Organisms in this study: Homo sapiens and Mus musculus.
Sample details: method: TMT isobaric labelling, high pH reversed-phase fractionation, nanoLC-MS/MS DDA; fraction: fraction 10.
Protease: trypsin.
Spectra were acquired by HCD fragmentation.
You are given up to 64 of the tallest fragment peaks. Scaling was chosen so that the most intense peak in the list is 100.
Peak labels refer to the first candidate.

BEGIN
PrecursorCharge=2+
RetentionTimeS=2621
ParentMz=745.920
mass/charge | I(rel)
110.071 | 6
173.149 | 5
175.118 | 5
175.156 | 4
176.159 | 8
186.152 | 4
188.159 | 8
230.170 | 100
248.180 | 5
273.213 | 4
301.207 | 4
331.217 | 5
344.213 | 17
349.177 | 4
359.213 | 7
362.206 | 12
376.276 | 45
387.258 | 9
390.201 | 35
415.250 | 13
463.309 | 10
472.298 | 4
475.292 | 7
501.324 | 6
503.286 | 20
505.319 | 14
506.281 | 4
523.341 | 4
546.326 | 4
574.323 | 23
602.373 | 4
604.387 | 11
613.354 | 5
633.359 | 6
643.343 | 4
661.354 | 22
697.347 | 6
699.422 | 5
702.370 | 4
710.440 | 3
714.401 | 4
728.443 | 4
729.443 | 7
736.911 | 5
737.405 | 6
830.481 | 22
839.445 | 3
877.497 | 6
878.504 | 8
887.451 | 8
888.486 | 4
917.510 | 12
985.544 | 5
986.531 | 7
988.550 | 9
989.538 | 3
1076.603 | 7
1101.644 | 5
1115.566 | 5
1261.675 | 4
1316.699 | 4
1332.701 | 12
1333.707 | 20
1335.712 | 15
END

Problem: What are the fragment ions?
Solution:
376.276 y1
505.319 y2
604.387 y3
830.481 y5
917.510 y6
988.550 y7
1101.644 y8
390.201 b1
503.286 b2
574.323 b3
661.354 b4
887.451 b6
1115.566 b8
643.343 b4-H2O
362.206 a1
475.292 a2
546.326 a3
633.359 a4
736.911 p-H2O++
737.405 p-NH3++
230.170 whole tag

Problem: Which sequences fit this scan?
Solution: (+229.16)-C(+57.02)LASPEVEK(+229.16)
Estimated confidence: confident

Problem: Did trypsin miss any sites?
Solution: None present.

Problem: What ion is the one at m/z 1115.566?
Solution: The m/z 1115.566 peak is b8, meaning the first 8 residues (CLASPEVE), charge 1+.

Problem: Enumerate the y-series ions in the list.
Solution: y1, y2, y3, y5, y6, y7 and y8.